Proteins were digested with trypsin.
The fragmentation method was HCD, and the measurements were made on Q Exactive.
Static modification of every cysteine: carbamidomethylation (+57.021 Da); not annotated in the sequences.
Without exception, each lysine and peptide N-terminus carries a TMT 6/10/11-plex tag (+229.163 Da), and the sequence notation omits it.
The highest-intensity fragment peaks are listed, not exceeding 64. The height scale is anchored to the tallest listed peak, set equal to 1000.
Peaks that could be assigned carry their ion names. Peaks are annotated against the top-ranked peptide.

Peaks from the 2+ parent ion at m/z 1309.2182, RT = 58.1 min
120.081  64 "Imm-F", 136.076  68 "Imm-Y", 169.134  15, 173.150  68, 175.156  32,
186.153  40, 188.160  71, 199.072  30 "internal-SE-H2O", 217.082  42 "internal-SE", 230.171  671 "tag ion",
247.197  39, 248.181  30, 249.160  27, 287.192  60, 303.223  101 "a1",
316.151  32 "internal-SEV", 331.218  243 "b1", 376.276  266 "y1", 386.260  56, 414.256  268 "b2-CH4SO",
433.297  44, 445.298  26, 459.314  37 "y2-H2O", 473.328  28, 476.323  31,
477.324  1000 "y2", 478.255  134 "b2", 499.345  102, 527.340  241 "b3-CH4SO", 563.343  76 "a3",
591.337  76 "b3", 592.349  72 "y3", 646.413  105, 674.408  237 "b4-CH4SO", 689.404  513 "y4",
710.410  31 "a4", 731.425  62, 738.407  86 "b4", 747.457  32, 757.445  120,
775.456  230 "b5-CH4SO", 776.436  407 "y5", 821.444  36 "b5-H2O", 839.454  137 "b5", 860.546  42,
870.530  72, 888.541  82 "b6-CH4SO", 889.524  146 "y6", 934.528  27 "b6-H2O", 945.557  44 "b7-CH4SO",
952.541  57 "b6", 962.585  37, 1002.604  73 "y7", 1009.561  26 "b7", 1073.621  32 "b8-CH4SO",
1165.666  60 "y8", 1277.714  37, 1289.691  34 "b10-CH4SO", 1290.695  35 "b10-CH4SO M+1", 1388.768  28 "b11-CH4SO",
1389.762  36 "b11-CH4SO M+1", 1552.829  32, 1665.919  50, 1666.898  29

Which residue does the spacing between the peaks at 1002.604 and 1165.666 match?
With a residue mass of 163.063, tyrosine (Y) matches the gap of 163.062.

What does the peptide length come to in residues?
It has 19 residues.

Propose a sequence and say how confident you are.
TM[Oxidation]LFTIGQSEVYLISPDTK (very strong, 99%)